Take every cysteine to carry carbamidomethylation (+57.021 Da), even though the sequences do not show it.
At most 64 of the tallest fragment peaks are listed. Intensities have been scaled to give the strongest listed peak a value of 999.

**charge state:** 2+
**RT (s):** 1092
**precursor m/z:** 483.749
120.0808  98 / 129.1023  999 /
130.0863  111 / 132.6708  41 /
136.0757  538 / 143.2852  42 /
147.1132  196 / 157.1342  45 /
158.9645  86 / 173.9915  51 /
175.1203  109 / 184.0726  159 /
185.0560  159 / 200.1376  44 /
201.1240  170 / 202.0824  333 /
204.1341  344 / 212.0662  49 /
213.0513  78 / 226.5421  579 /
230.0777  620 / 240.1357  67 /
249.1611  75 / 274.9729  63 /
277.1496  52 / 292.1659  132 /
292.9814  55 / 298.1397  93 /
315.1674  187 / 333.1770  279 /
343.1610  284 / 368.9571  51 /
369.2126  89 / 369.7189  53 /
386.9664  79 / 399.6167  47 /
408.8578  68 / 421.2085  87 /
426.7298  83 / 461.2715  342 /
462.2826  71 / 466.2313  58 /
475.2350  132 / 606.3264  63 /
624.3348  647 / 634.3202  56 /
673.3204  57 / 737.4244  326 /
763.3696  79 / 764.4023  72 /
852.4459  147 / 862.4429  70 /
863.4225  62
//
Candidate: NDLYKEGK
Confidence in the match: near certain, 99%
Modified residues: none | Formula: C42H67N11O15 | Cleavages seen: 7 of 7 | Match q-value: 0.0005
Peak identities: 129.1023 [y1-H2O], 130.0863 [y1-NH3], 136.0757 [immonium Y], 147.1132 [y1], 202.0824 [a2], 204.1341 [y2], 212.0662 [b2-H2O], 213.0513 [b2-NH3], 230.0777 [b2], 292.1659 [internal YK], 315.1674 [a3], 333.1770 [y3], 343.1610 [b3], 369.2126 [y6^2], 421.2085 [internal YKE], 426.7298 [y7^2], 461.2715 [y4], 475.2350 [precursor-NH3^2], 606.3264 [y5-H2O], 624.3348 [y5], 634.3202 [b5], 737.4244 [y6], 763.3696 [b6], 852.4459 [y7]

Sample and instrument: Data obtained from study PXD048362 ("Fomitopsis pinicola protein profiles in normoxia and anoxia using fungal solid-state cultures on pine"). Organism(s): Fomitopsis pinicola. The peptides come from proteins digested with trypsin. Data acquired on Orbitrap Exploris 480.